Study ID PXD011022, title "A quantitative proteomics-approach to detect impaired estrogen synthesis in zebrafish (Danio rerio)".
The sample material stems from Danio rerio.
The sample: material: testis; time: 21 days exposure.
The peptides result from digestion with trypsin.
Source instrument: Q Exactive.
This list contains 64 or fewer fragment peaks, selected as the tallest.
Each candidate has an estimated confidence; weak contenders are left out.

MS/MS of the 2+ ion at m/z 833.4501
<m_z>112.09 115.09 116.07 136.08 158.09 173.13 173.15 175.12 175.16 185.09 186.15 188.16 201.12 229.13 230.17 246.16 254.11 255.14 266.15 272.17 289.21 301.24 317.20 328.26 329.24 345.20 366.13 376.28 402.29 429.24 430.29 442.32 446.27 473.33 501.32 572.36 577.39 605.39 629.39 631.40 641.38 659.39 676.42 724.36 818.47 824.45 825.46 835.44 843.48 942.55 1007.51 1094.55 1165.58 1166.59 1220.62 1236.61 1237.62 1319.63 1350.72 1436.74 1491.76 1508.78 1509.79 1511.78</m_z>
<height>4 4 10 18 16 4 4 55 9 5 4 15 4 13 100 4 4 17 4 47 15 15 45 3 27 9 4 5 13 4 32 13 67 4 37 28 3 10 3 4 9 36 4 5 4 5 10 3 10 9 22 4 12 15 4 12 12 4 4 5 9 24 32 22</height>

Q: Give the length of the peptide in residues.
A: Peptide length = 14 residues.

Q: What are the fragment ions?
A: 175.12 -> y1 +R, 246.16 -> y2 +A, 446.27 -> y4 +SL, 724.36 -> y6 +YD, 1007.51 -> y9 +PSV, 1094.55 -> y10 +S, 1165.58 -> y11 +A, 1236.61 -> y12 +A, 317.20 -> b1 +(+229.16)-S, 430.29 -> b2 +L, 501.32 -> b3 +A, 572.36 -> b4 +A, 659.39 -> b5 +S, 843.48 -> b7 +PS, 942.55 -> b8 +V, 158.09 -> y1-17, 229.13 -> y2-17, 429.24 -> y4-17, 641.38 -> b5-18, 825.46 -> b7-18, 289.21 -> a1, 402.29 -> a2, 473.33 -> a3, 631.40 -> a5, 824.45 -> prec-18^2+, 173.13 -> int. SL-28, 185.09 -> int. SP, 201.12 -> int. SL, 366.13 -> int. YDS, 112.09 -> Imm-R-17, 136.08 -> Imm-Y, 230.17 -> intact tag, 1166.59 -> y11 M+1, 1237.62 -> y12 M+1

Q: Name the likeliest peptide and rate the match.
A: (+229.16)-SLAASPSVYDSLAR
Probability: 0.99

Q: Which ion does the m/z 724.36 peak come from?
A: The annotation at m/z 724.36 is y6, which stands for the last 6 residues (YDSLAR), charge 1+.